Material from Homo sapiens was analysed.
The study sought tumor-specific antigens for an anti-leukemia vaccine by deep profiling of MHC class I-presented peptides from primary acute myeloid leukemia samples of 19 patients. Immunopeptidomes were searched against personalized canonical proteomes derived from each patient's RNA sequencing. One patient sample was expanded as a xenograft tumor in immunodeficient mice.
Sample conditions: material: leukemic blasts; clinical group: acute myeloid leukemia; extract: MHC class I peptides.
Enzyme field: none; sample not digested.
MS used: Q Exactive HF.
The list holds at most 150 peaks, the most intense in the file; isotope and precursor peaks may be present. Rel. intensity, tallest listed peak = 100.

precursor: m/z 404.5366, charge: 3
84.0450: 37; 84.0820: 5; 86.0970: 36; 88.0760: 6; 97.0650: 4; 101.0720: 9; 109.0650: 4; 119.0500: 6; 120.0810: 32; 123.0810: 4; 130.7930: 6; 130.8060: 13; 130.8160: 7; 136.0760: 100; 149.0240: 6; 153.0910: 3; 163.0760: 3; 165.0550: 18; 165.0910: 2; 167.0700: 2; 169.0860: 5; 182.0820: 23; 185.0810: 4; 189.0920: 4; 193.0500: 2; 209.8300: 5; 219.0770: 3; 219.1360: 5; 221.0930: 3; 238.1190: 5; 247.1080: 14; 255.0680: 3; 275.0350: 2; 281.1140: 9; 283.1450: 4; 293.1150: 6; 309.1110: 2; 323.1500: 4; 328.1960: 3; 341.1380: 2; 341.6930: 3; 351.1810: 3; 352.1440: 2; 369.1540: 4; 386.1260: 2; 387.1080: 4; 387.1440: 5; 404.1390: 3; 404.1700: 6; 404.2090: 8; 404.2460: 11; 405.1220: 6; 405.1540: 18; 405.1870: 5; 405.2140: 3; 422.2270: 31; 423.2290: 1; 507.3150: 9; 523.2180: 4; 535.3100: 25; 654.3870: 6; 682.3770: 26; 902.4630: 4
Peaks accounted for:
84.0450,Q-NH3 immonium
86.0970,L/I immonium
101.0720,Q immonium
120.0810,F immonium
136.0760,Y immonium
182.0820,y1
221.0930,YG internal
293.1150,y2-NH3
341.6930,b5(2+)
422.2270,b3
423.2290,b3 M+1
507.3150,a4
535.3100,b4
654.3870,a5
682.3770,b5
902.4630,b7
Possible sequences:
1. RQHLFYGQY - 0.99
Modifications: none | Error: -0.3 ppm | Bond coverage: 5 of 8 | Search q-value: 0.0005 | Order not shown by the fragments: R1-H3, Y6-G7